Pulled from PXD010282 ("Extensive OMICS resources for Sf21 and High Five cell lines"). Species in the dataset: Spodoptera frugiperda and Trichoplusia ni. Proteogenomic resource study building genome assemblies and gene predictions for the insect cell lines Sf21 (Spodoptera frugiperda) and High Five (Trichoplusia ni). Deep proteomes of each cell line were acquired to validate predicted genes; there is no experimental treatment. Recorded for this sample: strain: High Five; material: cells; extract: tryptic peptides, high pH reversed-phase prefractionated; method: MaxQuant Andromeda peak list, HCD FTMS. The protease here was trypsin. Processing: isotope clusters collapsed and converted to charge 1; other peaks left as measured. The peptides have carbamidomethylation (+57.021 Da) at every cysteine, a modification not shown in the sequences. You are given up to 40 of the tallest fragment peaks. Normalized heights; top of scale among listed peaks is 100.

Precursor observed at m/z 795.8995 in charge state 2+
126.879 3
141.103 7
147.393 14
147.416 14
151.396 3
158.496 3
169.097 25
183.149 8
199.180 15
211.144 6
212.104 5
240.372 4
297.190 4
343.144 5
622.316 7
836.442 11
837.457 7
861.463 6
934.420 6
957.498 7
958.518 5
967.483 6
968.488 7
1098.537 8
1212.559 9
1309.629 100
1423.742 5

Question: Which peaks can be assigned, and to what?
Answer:
m/z 622.316: y6
m/z 836.442: y8 +TL
m/z 967.483: y9 +M
m/z 1098.537: y10 +M
m/z 1212.559: y11 +N
m/z 1309.629: y12 +P
m/z 169.097: b2 +AP
m/z 141.103: a2
m/z 183.149: int PL-CO
m/z 211.144: int PL
m/z 212.104: int PN
m/z 343.144: int PNM
m/z 968.488: y9+i

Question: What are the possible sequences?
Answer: APLPNMMTLASTTSR (confidence 99%)

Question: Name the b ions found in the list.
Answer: b2.